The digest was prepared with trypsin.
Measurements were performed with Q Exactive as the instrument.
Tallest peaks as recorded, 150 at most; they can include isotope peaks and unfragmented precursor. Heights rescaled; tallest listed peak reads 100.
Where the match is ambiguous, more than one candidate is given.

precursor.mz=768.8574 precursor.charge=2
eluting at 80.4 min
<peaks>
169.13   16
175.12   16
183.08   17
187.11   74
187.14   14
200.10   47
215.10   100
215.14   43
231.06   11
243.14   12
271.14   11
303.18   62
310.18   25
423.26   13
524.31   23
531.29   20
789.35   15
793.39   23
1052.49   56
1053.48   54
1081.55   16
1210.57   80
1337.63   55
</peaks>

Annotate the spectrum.
175.12: y1 +R; 303.18: y2 +Q; 531.29: y4 +LD; 793.39: y6 +FD; 1052.49: y8 +C[+57.0215]V; 1337.63: y11 +ADV; 200.10: b2 +AQ; 271.14: b3 +A; 183.08: b2-NH3; 187.11: internal-DV-CO; 215.10: internal-DV; 1053.48: y8 iso1

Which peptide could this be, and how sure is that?
AQADVC[+57.0215]VFDLDQR, 0.99

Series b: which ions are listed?
b2 and b3.

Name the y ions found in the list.
y1, y2, y4, y6, y8 and y11.

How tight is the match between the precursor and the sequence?
A theoretical m/z of 768.8592 puts the error at -2.3 ppm.